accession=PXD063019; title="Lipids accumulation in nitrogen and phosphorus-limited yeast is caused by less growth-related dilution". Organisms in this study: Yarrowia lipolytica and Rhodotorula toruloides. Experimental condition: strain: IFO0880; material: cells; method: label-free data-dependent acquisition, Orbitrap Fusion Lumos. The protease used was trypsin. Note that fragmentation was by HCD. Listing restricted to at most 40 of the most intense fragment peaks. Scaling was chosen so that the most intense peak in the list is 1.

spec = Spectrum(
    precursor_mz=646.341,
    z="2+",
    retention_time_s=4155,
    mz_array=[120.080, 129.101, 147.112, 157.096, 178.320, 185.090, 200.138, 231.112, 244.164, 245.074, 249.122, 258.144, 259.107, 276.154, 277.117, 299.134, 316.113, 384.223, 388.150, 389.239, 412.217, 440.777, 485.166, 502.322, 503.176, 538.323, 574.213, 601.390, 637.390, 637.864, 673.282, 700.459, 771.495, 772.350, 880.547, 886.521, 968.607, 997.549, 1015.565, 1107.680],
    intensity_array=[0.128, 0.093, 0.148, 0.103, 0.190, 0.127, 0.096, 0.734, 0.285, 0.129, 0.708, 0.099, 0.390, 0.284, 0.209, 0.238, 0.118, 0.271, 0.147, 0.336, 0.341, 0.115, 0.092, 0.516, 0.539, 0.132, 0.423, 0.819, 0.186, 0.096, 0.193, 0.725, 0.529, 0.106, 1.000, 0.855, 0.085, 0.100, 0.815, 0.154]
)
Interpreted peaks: 886.521 is y8; 601.390 is y5; 1015.565 is y9; 700.459 is y6; 249.122 is a2; 503.176 is b4-18; 771.495 is y7; 502.322 is y4; 574.213 is b5-18; 259.107 is b2-18; 389.239 is y3; 276.154 is y2; 277.117 is b2; 673.282 is b6-18; 147.112 is y1; 388.150 is b3-18; 245.074 is int ED; 120.080 is immonium F; 316.113 is int EDA; 772.350 is b7-18; 997.549 is y9-18; 258.144 is y2-18; 129.101 is y1-18
Rank 1: EFEDAVVLIEK, probability 99%
Modified residues: none
Calculated monoisotopic mass: 1290.6707 Da
Intensity explained: 66%
Bond coverage: 9 of 10
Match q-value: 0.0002
Observed mass: 1290.667 Da